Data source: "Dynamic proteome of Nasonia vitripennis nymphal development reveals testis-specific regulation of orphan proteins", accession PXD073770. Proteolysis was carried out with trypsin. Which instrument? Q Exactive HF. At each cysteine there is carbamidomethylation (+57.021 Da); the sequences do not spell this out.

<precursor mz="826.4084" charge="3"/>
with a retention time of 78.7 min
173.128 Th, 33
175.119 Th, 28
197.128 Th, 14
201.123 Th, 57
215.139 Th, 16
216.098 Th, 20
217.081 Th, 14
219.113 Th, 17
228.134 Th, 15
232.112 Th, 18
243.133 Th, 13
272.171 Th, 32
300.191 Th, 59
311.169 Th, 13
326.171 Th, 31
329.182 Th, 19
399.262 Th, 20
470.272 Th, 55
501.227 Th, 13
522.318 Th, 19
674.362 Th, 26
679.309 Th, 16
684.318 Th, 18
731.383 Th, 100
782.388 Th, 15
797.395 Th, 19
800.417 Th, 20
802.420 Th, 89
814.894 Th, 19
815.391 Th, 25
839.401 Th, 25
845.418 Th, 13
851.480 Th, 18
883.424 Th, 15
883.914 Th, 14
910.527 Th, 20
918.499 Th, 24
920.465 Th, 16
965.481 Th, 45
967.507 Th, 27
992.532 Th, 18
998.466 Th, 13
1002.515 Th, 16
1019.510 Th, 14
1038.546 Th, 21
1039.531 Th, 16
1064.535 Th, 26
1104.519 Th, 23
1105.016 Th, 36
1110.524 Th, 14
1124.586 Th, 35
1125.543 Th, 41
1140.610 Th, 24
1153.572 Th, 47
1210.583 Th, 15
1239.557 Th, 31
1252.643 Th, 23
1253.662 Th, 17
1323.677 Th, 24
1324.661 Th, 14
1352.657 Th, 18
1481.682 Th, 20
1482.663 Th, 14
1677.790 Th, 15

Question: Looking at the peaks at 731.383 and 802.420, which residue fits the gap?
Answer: A gap of 71.037 fits alanine (A), residue mass 71.037.

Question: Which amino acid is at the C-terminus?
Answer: Residue: arginine (R).

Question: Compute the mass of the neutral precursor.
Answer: Evaluating 3 × (m/z − 1.00728) gives 2476.203 Da.

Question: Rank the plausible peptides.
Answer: SLVVSEGQPVELNCYAGGFPTPR, 99%

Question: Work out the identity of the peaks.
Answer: y7 = 731.38, y8 = 802.42, b3 = 300.19, b2 = 201.12, y4 = 470.27, y9 = 965.48, a2 = 173.13, y2 = 272.17, int. PVE = 326.17, y11 = 1239.56, y1 = 175.12, y6 = 674.36, y15^2+ = 839.40, b8 = 800.42, y13 = 1481.68, b4 = 399.26, y22^3+ = 797.40, int. EL-CO = 215.14, int. LN = 228.13, y15 = 1677.79, int. PV = 197.13, int. SE = 217.08, int. EL = 243.13